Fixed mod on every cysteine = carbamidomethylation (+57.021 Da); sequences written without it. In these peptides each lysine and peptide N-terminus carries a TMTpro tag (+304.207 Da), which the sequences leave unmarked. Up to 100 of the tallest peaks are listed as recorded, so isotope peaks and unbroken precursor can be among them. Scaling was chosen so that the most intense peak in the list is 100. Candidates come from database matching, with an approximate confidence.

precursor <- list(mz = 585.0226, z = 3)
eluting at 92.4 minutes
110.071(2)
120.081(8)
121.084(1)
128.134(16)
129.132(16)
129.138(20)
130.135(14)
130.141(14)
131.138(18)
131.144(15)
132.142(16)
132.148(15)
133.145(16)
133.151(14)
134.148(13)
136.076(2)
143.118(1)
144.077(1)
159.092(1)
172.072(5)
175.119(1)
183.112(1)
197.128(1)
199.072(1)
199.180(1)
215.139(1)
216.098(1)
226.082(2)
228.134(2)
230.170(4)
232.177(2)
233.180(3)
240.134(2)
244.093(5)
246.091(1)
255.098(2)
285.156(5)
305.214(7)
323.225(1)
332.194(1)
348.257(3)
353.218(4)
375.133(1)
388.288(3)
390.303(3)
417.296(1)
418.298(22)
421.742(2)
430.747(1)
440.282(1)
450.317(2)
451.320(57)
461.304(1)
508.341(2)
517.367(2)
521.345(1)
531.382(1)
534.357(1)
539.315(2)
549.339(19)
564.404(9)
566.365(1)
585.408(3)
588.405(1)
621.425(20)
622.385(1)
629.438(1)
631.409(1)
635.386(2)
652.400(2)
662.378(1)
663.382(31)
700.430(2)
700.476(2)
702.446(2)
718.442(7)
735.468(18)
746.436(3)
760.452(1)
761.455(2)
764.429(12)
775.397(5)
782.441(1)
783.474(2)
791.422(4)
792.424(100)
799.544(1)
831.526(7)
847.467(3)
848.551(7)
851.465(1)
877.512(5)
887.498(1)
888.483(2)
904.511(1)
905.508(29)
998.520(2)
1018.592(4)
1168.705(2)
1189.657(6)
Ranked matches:
1. LMNEILNGIK (almost certain)
Elemental formula: C66[13C]14H139N15[15N]4O21S; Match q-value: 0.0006
Peak annotations:
* 792.424 = b4
* 451.320 = y1
* 663.382 = b3
* 905.508 = b5
* 418.298 = b1
* 621.425 = y3
* 129.138 = reporter ion
* 549.339 = b2
* 735.468 = y4
* 131.138 = reporter ion
* 129.132 = reporter ion
* 132.142 = reporter ion
* 133.145 = reporter ion
* 128.134 = reporter ion
* 132.148 = reporter ion
* 131.144 = reporter ion
* 130.141 = reporter ion
* 133.151 = reporter ion
* 130.135 = reporter ion
* 134.148 = reporter ion
* 764.429 = a4
* 564.404 = y2
* 718.442 = y4-NH3
* 831.526 = y5-NH3
* 848.551 = y5
* 305.214 = cleaved tag
* 1189.657 = b8
* 172.072 = internal NG
* 877.512 = a5
* 285.156 = internal LNG
* 775.397 = b4-NH3
* 244.093 = internal NE
* 1018.592 = b6
* 390.303 = a1
* 228.134 = internal LN
* 226.082 = internal NE-H2O
* 635.386 = a3
* 888.483 = b5-NH3
* 246.091 = internal MN
* 887.498 = b5-H2O
* 521.345 = a2
* 144.077 = internal NG-CO
* 375.133 = internal MNE
* 216.098 = internal NE-CO

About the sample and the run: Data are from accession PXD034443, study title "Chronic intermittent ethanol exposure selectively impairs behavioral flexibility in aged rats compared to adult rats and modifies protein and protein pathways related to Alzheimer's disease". The sample is from Rattus norvegicus. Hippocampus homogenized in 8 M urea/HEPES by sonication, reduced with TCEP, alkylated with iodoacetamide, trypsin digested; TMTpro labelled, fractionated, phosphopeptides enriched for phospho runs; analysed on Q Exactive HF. Sample details: material: hippocampus; time: aged (70 weeks old at start); tmt mix: ethanol gavage and water gavage rats; fraction: 19. The sample was digested using trypsin. For these measurements the instrument was Q Exactive HF.